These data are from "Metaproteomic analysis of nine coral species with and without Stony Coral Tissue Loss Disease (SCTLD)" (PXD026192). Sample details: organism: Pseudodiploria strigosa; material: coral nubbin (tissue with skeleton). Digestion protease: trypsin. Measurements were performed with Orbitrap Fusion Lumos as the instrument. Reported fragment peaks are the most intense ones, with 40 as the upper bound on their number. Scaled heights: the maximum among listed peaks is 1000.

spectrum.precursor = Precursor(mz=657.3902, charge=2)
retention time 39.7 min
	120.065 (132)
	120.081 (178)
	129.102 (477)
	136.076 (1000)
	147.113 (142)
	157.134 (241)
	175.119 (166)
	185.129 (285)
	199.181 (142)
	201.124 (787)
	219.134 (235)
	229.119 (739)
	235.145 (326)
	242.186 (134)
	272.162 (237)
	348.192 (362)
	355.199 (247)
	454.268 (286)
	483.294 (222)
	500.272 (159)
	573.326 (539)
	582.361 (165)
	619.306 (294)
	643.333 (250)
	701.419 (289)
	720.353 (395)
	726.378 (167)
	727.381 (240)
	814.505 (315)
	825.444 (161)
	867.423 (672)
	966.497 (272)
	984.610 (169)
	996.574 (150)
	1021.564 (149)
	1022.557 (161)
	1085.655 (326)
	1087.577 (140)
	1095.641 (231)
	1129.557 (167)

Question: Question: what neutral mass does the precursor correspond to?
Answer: M = (m/z − 1.00728) × 2 = 1312.766 Da.

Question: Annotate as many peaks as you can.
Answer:
y1 +T	120.07
y2 +V	219.13
y6	573.33
y7 +K	701.42
y8 +L	814.51
y10 +GI	984.61
y11 +T	1085.66
b2 +VE	229.12
b5 +TGI	500.27
b10	996.57
b11 +V	1095.64
a2	201.12
int(TGI)	272.16
int(PGTV)	355.20
int(PGTVV)	454.27

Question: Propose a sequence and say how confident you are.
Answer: VETGILKPGTVVT
Match confidence: 0.99
Runners-up: none found

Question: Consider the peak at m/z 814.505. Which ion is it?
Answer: That's y8 at m/z 814.505, in other words the last 8 residues (LKPGTVVT), charge 1+.

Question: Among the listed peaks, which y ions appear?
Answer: y1, y2, y6, y7, y8, y10 and y11.

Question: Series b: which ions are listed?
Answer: b2, b5, b10 and b11.

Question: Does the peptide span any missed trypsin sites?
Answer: Missed sites: 0.